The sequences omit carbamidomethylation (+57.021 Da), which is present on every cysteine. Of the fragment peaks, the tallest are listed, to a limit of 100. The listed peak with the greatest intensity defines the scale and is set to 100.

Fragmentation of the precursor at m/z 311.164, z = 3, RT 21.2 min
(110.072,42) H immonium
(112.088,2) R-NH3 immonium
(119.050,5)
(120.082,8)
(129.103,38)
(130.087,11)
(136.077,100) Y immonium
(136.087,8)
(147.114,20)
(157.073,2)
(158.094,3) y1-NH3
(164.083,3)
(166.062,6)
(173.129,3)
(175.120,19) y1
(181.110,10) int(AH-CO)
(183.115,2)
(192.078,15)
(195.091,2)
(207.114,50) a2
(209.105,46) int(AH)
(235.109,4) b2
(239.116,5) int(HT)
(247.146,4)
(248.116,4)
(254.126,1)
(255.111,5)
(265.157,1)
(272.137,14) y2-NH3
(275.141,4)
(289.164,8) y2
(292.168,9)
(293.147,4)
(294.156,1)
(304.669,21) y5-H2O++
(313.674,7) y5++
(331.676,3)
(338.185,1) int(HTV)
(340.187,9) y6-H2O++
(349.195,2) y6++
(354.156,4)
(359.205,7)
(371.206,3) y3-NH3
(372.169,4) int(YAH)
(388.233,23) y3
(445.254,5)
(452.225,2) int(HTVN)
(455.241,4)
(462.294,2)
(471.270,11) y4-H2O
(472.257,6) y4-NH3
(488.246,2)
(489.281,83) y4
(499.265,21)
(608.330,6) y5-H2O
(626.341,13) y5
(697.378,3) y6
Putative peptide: AYAHTVNR, 0.99
Mods: none
Elemental formula: C40H62N14O12
Theoretical neutral mass: 930.4672 Da
Matched intensity: 71%
Backbone bonds with an ion: 6 of 7
Taxon: Homo sapiens
Observed mass: 930.470 Da

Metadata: Source organism: Homo sapiens. Dissociation method: HCD.